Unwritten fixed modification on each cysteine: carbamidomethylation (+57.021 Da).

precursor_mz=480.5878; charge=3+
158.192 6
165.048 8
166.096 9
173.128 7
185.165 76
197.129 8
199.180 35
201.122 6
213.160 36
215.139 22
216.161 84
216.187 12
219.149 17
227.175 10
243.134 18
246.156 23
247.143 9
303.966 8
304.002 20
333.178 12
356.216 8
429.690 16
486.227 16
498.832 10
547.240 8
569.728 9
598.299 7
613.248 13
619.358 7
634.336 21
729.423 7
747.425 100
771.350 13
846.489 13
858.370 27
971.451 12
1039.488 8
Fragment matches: 547.240 is y4 | 771.350 is y6 | 858.370 is y7 | 429.690 is y7++ | 971.451 is y8 | 486.227 is y8++ | 227.175 is b2 | 356.216 is b3 | 598.299 is y10-H2O++ | 199.180 is a2
Rank 1: ILEIISSHDEQR
Confidence in the match: 99%
PTMs: none
Elemental formula: C61H102N18O22
Bond coverage: 6 of 11
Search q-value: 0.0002
Protein: Uncharacterized protein pcare2 (pcare2, A0ACD6B6U4)
Position in protein: 85-96
Protein's organism: Danio rerio
Observed mass: 1438.742 Da
Stretches of unproven order: S7-H8, D9-R12

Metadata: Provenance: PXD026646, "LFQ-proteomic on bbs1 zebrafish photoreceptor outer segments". Origin (species): Danio rerio. Study of the role of Bbs1/BBSome in zebrafish photoreceptor outer segment protein composition. Outer segments were mechanically isolated and sucrose-gradient enriched from adult (5 month) zygotic bbs1 mutants and wild-type sibling controls (4 pooled samples each) and analysed by label-free quantitative proteomics. Outer segments isolated from dissected retinae, sucrose gradient enrichment, iST kit digestion (trypsin), iRT spike-in; nanoLC C18 (M-Class) on Q Exactive HF-X, DDA top20 HCD, label-free quantification. Sample details: material: photoreceptor outer segments (retina); genotype: bbs1 knockout; time: adult, 5 months; extract: sucrose gradient enriched outer segments. Proteolysis: trypsin. Fragmentation type: HCD.